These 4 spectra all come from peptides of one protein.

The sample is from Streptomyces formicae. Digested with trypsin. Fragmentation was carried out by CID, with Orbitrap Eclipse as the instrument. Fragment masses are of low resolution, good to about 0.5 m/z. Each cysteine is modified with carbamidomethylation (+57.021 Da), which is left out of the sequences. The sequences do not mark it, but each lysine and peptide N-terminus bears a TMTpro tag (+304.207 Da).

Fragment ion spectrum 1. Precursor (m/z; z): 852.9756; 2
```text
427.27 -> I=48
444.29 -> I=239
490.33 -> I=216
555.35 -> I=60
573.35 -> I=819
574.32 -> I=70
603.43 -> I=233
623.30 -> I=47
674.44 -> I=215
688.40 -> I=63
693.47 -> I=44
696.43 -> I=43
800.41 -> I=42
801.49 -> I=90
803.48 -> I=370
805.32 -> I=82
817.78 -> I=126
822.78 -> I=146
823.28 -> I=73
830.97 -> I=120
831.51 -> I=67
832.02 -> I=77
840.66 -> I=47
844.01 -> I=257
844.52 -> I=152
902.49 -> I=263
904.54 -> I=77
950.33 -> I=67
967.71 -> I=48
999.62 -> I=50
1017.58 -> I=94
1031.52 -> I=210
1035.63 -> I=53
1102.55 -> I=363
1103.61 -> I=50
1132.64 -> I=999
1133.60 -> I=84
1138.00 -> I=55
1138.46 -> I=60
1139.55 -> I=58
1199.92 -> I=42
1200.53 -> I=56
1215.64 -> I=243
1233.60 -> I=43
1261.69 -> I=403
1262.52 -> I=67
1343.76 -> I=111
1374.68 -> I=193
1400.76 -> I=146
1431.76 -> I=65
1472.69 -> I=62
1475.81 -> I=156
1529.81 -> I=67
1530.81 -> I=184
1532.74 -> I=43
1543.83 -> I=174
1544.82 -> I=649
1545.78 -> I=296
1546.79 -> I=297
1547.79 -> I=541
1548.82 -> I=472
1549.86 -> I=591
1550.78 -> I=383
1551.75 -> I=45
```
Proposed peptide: GQLAETLDEIGVR
Confidence in the match: confident, 99%
Also possible: nothing close
Fragment annotation:
* 427.27 = y4-NH3
* 444.29 = y4
* 490.33 = b2
* 555.35 = y5-H2O
* 573.35 = y5
* 574.32 = y5 13C
* 603.43 = b3
* 674.44 = b4
* 688.40 = y6
* 801.49 = y7
* 803.48 = b5
* 844.01 = parent-H2O^2
* 902.49 = y8
* 904.54 = b6
* 999.62 = b7-H2O
* 1017.58 = b7
* 1031.52 = y9
* 1102.55 = y10
* 1103.61 = y10 13C
* 1132.64 = b8
* 1133.60 = b8 13C
* 1215.64 = y11
* 1233.60 = a9
* 1261.69 = b9
* 1262.52 = b9 13C
* 1343.76 = y12
* 1374.68 = b10
* 1431.76 = b11
* 1530.81 = b12

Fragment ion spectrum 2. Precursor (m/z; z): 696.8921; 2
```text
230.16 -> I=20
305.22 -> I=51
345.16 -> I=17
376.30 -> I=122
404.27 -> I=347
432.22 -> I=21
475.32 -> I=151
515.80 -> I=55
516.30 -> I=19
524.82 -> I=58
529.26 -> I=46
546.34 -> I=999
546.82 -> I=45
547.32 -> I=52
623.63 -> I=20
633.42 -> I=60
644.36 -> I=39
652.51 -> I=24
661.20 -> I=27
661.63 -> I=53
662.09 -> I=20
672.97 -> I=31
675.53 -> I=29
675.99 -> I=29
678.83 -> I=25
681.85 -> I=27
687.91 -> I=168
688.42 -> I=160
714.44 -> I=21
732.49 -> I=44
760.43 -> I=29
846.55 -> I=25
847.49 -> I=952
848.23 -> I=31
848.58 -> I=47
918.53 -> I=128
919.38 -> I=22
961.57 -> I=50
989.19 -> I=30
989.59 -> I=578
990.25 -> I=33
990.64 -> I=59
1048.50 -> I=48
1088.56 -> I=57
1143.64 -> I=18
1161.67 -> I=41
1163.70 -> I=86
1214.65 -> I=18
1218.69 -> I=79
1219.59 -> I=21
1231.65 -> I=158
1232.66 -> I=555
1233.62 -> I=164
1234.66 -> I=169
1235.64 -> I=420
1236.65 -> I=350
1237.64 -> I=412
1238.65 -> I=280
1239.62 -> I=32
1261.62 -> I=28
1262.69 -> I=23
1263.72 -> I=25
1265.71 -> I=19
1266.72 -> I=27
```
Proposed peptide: VAASVDNSLGR
Confidence in the match: confident, 99%
Also possible: nothing close
Fragment annotation:
* 345.16 = y3
* 376.30 = a1
* 404.27 = b1
* 432.22 = y4
* 475.32 = b2
* 529.26 = y5-NH3
* 546.34 = y5 or b3
* 633.42 = b4
* 644.36 = y6-NH3
* 687.91 = parent-H2O^2
* 714.44 = b5-H2O
* 732.49 = b5
* 760.43 = y7
* 847.49 = y8
* 918.53 = y9
* 919.38 = y9 13C
* 961.57 = b7
* 989.59 = y10
* 1048.50 = b8
* 1143.64 = b9-H2O
* 1161.67 = b9
* 1218.69 = b10
* 1219.59 = b10 13C

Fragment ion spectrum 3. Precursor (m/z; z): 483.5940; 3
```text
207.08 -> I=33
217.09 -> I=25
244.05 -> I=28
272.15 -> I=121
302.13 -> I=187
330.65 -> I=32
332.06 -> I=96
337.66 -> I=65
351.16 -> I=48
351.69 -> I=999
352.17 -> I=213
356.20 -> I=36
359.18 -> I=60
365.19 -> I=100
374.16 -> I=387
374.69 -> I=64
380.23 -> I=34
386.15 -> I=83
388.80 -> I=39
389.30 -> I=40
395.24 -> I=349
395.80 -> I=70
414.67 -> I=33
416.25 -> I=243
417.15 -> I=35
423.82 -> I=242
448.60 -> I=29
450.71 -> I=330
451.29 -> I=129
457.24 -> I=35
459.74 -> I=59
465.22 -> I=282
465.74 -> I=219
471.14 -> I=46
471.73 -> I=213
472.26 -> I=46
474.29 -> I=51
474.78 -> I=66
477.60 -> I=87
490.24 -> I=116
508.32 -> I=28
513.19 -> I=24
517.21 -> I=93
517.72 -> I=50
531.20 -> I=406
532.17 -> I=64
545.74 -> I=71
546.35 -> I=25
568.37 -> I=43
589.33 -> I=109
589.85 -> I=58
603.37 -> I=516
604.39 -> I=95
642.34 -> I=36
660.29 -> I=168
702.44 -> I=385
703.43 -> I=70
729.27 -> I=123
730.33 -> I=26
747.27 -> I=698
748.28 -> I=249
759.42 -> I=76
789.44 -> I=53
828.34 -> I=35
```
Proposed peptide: GQLVSEDGSPR
Confidence in the match: confident, 99%
Also possible: nothing close
Fragment annotation:
* 272.15 = y2
* 302.13 = b3^2
* 330.65 = y6^2
* 351.69 = b4^2
* 359.18 = y3
* 365.19 = y7-H2O^2
* 374.16 = y7^2
* 395.24 = b5^2
* 416.25 = y4
* 417.15 = y4 13C
* 423.82 = y8^2
* 450.71 = b6-H2O^2
* 459.74 = b6^2
* 471.73 = y9-NH3^2 or y9-H2O^2
* 477.60 = parent-H2O^3
* 490.24 = b2
* 517.21 = b7^2
* 531.20 = y5
* 532.17 = y5 13C
* 545.74 = b8^2
* 589.33 = b9^2
* 603.37 = b3
* 604.39 = b3 13C
* 660.29 = y6
* 702.44 = b4
* 703.43 = b4 13C
* 729.27 = y7-H2O
* 747.27 = y7
* 748.28 = y7 13C
* 789.44 = b5

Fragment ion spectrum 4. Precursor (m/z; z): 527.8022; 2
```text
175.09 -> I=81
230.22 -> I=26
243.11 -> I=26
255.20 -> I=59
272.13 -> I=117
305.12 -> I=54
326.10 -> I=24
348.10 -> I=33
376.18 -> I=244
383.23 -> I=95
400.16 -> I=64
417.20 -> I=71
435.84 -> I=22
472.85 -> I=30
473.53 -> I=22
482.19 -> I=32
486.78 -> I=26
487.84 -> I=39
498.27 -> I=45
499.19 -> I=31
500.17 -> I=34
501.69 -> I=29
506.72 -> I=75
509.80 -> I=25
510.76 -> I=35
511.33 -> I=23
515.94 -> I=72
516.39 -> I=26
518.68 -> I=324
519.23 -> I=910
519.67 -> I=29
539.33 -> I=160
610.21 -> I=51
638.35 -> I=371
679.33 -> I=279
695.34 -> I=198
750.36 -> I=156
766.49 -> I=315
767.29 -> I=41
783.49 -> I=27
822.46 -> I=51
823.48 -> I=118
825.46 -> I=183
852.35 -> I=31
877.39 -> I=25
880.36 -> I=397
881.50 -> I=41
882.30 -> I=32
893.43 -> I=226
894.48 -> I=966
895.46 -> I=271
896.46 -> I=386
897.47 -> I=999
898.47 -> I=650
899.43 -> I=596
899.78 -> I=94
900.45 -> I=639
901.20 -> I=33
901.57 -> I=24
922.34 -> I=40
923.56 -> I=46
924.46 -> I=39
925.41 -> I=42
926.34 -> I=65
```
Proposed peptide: AYVGANR
Confidence in the match: confident, 99%
Also possible: nothing close
Fragment annotation:
* 175.09 = y1
* 272.13 = y2-NH3
* 376.18 = b1
* 400.16 = y4-NH3
* 417.20 = y4
* 498.27 = y5-H2O
* 511.33 = a2
* 516.39 = y5
* 519.23 = parent-H2O^2
* 539.33 = b2
* 638.35 = b3
* 679.33 = y6
* 695.34 = b4
* 766.49 = b5
* 767.29 = b5 13C
* 880.36 = b6
* 881.50 = b6 13C

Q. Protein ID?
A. Cytoplasmic membrane protein FsxA (KY5_3034c, A0A291Q8U8).

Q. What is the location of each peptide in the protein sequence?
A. GQLAETLDEIGVR (21-33), VAASVDNSLGR (47-57), AYVGANR (58-64), GQLVSEDGSPR (71-81).

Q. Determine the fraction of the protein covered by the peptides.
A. 39% of the protein: 42 of 108 residues.